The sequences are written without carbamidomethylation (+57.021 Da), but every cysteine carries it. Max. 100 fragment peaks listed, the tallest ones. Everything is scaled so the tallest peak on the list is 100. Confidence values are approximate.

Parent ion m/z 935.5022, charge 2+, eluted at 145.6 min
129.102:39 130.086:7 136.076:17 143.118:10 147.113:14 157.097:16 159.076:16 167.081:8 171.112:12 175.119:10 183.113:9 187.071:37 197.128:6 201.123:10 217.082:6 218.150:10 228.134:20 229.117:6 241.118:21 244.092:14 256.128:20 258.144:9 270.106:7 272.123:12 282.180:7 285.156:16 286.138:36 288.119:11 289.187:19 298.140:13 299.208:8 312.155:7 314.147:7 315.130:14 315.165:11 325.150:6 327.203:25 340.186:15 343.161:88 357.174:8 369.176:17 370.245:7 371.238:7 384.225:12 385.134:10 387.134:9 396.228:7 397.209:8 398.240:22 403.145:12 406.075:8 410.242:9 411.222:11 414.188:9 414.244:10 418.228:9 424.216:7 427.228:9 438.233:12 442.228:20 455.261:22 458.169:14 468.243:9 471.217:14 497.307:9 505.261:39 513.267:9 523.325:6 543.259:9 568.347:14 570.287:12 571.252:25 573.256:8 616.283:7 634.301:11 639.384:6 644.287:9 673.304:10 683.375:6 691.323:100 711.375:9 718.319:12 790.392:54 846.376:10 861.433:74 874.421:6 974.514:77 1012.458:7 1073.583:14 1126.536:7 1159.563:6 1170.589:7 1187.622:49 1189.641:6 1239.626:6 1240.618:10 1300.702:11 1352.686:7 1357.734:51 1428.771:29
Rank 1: DAVGVAGINVLAVGESEAAK [high, 99%]
Mods: none
Calculated monoisotopic mass: 1868.9844 Da
Precursor error: +2.9 ppm
Intensity explained: 66%
Cleavages seen: 18 of 19
Taxon: Schistosoma mansoni
Measured neutral mass: 1868.990 Da
Identified fragments: 129.102 = y1-18 | 130.086 = y1-17 | 143.118 = internal AV-28 | 147.113 = y1 | 157.097 = internal VG | 159.076 = a2 | 171.112 = internal AV | 187.071 = b2 | 201.123 = y2-17 | 217.082 = internal ES | 218.150 = y2 | 228.134 = internal IN | 258.144 = a3 | 270.106 = internal SEA-18 | 272.123 = internal EAA | 285.156 = internal GIN | 286.138 = b3 | 288.119 = internal SEA | 289.187 = y3 | 315.165 = a4 | 325.150 = b4-18 | 327.203 = internal INV | 343.161 = b4 | 357.174 = internal AVGE | 384.225 = internal GINV | 398.240 = internal NVLA | 403.145 = internal GESE | 418.228 = y4 | 424.216 = b5-18 | 442.228 = b5 | 505.261 = y5 | 513.267 = b6 | 570.287 = b7 | 634.301 = y6 | 683.375 = b8 | 691.323 = y7 | 790.392 = y8 | 861.433 = y9 | 974.514 = y10 | 1073.583 = y11 | 1170.589 = y12-17 | 1187.622 = y12 | 1300.702 = y13 | 1357.734 = y14 | 1428.771 = y15

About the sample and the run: Sample origin: Schistosoma mansoni. Sample details: material: male posterior third (back end); time: adult, 45 days after mouse infection; sex: male. The protease used was trypsin.